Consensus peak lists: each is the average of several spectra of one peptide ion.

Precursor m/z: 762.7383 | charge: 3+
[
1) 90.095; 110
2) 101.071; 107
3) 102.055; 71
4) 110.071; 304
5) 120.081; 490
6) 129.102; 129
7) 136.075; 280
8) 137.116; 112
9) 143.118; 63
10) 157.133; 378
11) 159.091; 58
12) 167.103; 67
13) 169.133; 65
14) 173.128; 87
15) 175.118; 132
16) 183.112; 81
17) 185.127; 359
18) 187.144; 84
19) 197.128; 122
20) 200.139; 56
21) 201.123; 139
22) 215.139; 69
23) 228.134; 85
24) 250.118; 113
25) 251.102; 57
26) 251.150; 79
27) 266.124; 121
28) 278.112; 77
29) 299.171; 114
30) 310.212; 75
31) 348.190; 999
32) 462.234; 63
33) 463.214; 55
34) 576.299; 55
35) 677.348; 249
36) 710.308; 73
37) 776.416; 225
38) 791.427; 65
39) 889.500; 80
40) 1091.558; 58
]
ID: ALNYLIHQLESDIVTIDYR(+10.01)
Est. probability: 99%
Modified residues: a heavy SILAC label on R19; Molecular formula: C97[13C]6H162N22[15N]4O32; Intensity explained: 75%; Backbone bonds with an ion: 10 of 18; From protein: S-adenosylmethionine decarboxylase proenzyme (speD, P0A7F6); Protein's organism: Escherichia coli
Interpreted peaks: 101.07 is imm. Q | 102.06 is imm. E | 110.07 is imm. H | 136.08 is imm. Y | 157.13 is a2+ | 173.13 is internal VT-CO | 183.11 is internal VT-H2O | 185.13 is b2+ | 187.14 is internal TI-CO | 197.13 is internal TI-H2O | 200.14 is internal LN-CO | 201.12 is internal VT | 215.14 is internal TI | 228.13 is internal LN | 250.12 is internal NY-CO | 251.15 is internal IH | 266.12 is internal HQ | 278.11 is internal NY | 299.17 is b3+ | 348.19 is y2+ | 462.23 is b4+ | 463.21 is y3+ | 576.30 is y4+ | 677.35 is y5+ | 776.42 is y6+ | 889.50 is y7+ | 1091.56 is y9+

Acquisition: Source organism: Escherichia coli. Fragmentation was done with HCD.